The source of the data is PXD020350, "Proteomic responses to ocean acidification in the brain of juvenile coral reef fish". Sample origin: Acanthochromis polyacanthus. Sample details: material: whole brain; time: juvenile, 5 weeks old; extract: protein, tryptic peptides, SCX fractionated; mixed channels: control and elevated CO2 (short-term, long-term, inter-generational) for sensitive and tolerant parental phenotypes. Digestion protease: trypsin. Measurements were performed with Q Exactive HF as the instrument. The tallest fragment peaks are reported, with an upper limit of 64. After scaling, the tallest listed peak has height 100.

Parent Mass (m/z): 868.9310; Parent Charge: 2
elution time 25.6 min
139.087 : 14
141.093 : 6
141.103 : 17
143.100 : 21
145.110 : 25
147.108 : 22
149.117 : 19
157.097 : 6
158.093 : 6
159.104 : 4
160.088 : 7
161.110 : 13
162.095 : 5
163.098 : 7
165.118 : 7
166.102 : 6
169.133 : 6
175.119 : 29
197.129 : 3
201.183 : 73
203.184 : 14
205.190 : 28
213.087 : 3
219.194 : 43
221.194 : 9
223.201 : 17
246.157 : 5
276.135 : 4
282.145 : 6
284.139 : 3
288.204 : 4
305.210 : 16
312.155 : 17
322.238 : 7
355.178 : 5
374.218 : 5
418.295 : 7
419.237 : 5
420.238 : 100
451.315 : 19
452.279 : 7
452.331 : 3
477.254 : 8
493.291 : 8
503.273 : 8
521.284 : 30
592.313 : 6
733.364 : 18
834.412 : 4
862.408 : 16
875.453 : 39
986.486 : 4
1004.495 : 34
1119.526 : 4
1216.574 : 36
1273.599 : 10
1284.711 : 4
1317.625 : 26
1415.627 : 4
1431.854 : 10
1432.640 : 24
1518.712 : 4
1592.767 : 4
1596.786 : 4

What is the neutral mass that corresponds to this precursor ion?
Neutral mass: 1735.847 Da; formula: (m/z − 1.00728) × 2.

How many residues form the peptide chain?
Residues: 12.

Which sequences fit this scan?
[iTRAQ8plex]-DTPDEPWAFQAR
Confidence: 0.99

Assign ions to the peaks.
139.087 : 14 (unknown)
141.093 : 6 (unknown)
141.103 : 17 (unknown)
143.100 : 21 (unknown)
145.110 : 25 (unknown)
147.108 : 22 (unknown)
149.117 : 19 (unknown)
157.097 : 6 (unknown)
158.093 : 6 (y(1)-NH3)
159.104 : 4 (unknown)
160.088 : 7 (unknown)
161.110 : 13 (unknown)
162.095 : 5 (unknown)
163.098 : 7 (unknown)
165.118 : 7 (unknown)
166.102 : 6 (unknown)
169.133 : 6 (unknown)
175.119 : 29 (y(1))
197.129 : 3 (unknown)
201.183 : 73 (unknown)
203.184 : 14 (unknown)
205.190 : 28 (unknown)
213.087 : 3 (internal PD)
219.194 : 43 (unknown)
221.194 : 9 (unknown)
223.201 : 17 (unknown)
246.157 : 5 (y(2))
276.135 : 4 (internal FQ)
282.145 : 6 (unknown)
284.139 : 3 (internal PW)
288.204 : 4 (unknown)
305.210 : 16 (whole tag)
312.155 : 17 (unknown)
322.238 : 7 (unknown)
355.178 : 5 (internal PWA)
374.218 : 5 (y(3))
418.295 : 7 (unknown)
419.237 : 5 (unknown)
420.238 : 100 (b(1))
451.315 : 19 (unknown)
452.279 : 7 (unknown)
452.331 : 3 (unknown)
477.254 : 8 (unknown)
493.291 : 8 (a(2))
503.273 : 8 (b(2)-H2O)
521.284 : 30 (b(2))
592.313 : 6 (y(5))
733.364 : 18 (b(4))
834.412 : 4 (a(5))
862.408 : 16 (b(5))
875.453 : 39 (y(7))
986.486 : 4 (y(8)-H2O)
1004.495 : 34 (y(8))
1119.526 : 4 (y(9))
1216.574 : 36 (b(8))
1273.599 : 10 (unknown)
1284.711 : 4 (unknown)
1317.625 : 26 (y(11))
1415.627 : 4 (unknown)
1431.854 : 10 (unknown)
1432.640 : 24 (unknown)
1518.712 : 4 (unknown)
1592.767 : 4 (unknown)
1596.786 : 4 (unknown)